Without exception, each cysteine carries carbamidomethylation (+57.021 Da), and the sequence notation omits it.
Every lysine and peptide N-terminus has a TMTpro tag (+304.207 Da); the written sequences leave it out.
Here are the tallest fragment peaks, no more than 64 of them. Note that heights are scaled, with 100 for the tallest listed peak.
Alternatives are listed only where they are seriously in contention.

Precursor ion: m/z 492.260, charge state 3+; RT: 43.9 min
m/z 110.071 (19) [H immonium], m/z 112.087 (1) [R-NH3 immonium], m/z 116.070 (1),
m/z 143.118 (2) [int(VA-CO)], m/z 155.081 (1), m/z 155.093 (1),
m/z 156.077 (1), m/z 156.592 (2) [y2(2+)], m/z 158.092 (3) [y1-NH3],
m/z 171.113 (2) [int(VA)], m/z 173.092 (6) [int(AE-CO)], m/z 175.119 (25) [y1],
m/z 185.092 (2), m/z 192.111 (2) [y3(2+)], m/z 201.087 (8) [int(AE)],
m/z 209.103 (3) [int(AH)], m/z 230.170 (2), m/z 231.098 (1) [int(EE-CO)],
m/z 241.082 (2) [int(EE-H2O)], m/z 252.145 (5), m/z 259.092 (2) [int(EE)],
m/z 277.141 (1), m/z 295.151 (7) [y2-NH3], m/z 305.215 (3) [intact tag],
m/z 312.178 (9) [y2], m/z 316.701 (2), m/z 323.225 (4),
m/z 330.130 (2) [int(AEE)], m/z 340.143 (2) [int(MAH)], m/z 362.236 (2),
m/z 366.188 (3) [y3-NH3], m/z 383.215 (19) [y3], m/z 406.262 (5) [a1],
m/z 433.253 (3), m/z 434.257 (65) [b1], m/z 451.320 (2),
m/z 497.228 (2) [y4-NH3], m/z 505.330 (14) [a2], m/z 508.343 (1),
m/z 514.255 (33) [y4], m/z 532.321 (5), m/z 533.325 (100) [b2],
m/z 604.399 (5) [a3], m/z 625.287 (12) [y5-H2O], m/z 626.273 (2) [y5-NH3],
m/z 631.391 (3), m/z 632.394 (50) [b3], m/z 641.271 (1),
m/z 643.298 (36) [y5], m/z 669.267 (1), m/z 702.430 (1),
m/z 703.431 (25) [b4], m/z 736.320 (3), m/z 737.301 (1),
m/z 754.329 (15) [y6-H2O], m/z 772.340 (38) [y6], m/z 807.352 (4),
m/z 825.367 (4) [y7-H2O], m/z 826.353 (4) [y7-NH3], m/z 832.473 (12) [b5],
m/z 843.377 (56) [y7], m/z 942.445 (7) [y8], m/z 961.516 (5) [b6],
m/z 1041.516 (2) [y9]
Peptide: EVVAEEMAHR - confident, 99%
Modified residues: only the fixed ones
Monoisotopic mass: 1473.7571 Da
Share of listed intensity explained: 93%
Protein match: Formin-binding protein 1-like (Fnbp1l, Q2HWF0)
Protein positions: 87-96
Neutral mass: 1473.758 Da
Residues the ladder does not order: none

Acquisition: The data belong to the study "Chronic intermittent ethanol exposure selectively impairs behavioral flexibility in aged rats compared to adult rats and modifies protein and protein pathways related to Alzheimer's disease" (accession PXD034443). Organism(s): Rattus norvegicus. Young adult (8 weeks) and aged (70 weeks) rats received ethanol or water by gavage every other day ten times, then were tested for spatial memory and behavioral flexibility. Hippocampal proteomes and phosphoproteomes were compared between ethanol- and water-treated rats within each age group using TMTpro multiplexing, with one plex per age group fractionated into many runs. Enzymatic digestion was performed using trypsin. Source instrument: Q Exactive HF.